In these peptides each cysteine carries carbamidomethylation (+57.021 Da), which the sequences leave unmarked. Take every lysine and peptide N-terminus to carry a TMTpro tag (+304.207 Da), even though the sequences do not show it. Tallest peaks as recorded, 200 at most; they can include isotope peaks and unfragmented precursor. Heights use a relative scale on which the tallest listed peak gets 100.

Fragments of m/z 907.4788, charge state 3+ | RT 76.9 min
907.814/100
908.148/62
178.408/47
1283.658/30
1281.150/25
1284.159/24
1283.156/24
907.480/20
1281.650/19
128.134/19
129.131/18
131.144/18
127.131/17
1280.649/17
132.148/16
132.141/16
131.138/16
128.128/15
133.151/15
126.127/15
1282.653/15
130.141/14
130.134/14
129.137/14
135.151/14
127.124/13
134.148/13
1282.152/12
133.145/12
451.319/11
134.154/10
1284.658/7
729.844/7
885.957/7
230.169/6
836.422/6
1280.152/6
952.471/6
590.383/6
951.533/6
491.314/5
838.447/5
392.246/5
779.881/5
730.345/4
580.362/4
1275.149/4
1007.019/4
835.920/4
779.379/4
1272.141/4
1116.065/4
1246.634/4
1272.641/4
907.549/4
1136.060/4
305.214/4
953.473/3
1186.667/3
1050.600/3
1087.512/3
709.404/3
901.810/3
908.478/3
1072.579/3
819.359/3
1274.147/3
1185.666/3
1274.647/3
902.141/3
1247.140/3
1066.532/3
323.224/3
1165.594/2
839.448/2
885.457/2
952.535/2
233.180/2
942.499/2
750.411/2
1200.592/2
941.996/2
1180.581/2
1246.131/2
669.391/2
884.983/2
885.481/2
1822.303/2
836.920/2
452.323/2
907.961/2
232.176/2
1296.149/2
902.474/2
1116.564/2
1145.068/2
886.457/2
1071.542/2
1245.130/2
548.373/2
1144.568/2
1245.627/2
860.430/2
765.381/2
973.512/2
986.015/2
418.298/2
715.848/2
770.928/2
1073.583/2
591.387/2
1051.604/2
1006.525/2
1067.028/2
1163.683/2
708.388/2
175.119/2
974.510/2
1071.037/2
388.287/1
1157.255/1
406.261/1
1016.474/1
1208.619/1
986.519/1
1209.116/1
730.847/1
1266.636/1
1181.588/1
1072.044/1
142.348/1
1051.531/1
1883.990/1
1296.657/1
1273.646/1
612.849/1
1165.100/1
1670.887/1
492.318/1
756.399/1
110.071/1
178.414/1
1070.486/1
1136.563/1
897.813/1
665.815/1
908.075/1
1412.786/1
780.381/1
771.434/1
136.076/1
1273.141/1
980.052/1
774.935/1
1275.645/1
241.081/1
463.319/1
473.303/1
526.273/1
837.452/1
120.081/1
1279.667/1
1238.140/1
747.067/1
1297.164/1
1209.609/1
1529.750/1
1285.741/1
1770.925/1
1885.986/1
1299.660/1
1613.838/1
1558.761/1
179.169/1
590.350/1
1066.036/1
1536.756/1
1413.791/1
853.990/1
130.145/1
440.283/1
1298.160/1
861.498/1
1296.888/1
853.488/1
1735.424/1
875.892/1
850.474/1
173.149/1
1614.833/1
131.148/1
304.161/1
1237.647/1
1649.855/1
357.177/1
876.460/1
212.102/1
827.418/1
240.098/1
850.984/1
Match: no reliable match
Neutral mass: 2719.415 Da

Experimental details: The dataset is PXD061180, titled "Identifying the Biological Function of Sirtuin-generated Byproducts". Organism of origin: Homo sapiens. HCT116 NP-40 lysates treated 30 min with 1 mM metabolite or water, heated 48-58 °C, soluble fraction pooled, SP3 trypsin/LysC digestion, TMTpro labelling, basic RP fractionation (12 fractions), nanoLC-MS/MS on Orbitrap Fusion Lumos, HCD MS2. Conditions of this sample: strain: HCT116; material: cell lysate; extract: soluble fraction after 48-58 °C heat gradient; multiplexed treatments: water control, O-acetyl-ADP-ribose, ADP-ribose, nicotinamide, NAD, AMP (1 mM each). Enzyme used for proteolysis: trypsin. Acquired on Orbitrap Fusion Lumos with HCD.